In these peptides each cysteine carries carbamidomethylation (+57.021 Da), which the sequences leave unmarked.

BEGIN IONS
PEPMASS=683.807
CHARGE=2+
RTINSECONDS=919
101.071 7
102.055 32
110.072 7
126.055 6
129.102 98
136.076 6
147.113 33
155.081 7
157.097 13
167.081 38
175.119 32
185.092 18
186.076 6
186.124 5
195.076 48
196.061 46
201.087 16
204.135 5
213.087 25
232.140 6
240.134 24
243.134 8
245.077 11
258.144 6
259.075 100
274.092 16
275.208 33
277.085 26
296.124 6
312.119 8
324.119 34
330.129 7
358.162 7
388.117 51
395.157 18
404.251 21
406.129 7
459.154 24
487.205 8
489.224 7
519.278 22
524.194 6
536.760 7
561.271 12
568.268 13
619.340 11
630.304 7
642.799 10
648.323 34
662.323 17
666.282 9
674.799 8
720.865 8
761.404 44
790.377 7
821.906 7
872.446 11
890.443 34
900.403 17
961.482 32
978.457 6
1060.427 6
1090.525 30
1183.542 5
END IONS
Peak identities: {"147.113": "y1", "275.208": "y2", "404.251": "y3", "519.278": "y4", "648.323": "y5", "761.404": "y6", "890.443": "y7", "961.482": "y8", "1090.525": "y9", "277.085": "b2", "406.129": "b3", "129.102": "y1-H2O", "630.304": "y5-H2O", "872.446": "y7-H2O", "536.760": "y9-H2O²⁺", "213.087": "b2-CH4SO", "259.075": "b2-H2O", "388.117": "b3-H2O", "459.154": "b4-H2O", "102.055": "a1", "674.799": "prec-H2O²⁺", "201.087": "internal-EA", "240.134": "internal-EK-H2O", "243.134": "internal-EL", "245.077": "internal-ED", "258.144": "internal-EK", "312.119": "internal-EAE-H2O", "330.129": "internal-EAE", "358.162": "internal-LED", "487.205": "internal-ELED"}
Ranked matches:
1. EM(ox)EAELEDEKK | 0.99
Theoretical neutral mass: 1365.5970 Da
Matched intensity: 62%
Cleavages seen: 9 of 10
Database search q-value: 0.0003
Source protein: Myosin-9 (MYH9, Q258K2)
Observed mass: 1365.599 Da

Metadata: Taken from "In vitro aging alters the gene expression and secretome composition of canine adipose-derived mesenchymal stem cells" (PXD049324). The sample material stems from Canis lupus familiaris. Sample details: strain: adipose-derived mesenchymal stem cells; material: secretome (conditioned culture medium); health: healthy donor; medium: serum-free DMEM low glucose, 48 h; extract: TCA/deoxycholate protein precipitation, trypsin digest. Enzyme: trypsin. The instrument was Q Exactive Plus.